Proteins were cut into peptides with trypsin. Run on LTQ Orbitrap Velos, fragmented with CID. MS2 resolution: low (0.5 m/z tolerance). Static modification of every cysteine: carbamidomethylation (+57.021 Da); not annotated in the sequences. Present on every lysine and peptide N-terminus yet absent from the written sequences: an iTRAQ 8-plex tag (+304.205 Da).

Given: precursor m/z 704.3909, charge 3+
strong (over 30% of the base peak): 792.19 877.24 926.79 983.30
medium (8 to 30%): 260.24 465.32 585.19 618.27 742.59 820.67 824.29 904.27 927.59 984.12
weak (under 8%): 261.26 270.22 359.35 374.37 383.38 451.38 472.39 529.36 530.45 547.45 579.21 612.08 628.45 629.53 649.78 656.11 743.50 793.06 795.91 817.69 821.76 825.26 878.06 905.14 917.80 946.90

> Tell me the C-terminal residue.
Glutamine, Q.

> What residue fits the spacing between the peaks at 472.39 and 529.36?
They sit 56.97 apart, and that matches glycine (G) (residue mass 57.02).

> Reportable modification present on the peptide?
No reportable modification.

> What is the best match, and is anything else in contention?
CPGTDSEKVGLVLQ
Estimated probability: 99%

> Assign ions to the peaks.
[(260.24, "y2"), (359.35, "y3"), (472.39, "y4"), (529.36, "y5"), (628.45, "y6"), (824.29, "y13^2+"), (465.32, "b1"), (742.59, "b8^2+"), (792.19, "b9^2+"), (820.67, "b10^2+"), (877.24, "b11^2+"), (926.79, "b12^2+"), (983.30, "b13^2+"), (530.45, "y5 isotope"), (629.53, "y6 isotope")]

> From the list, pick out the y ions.
y2, y3, y4, y5, y6 and y13.

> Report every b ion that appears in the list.
b1, b8, b9, b10, b11, b12 and b13.

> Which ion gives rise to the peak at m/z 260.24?
Ion: y2. m/z: 260.24. Corresponds to the last 2 residues (LQ), charge 1+.

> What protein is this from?
Glycylpeptide N-tetradecanoyltransferase (Nmt2, A0A8I5ZLL5, Rattus norvegicus), residues 516 to 529.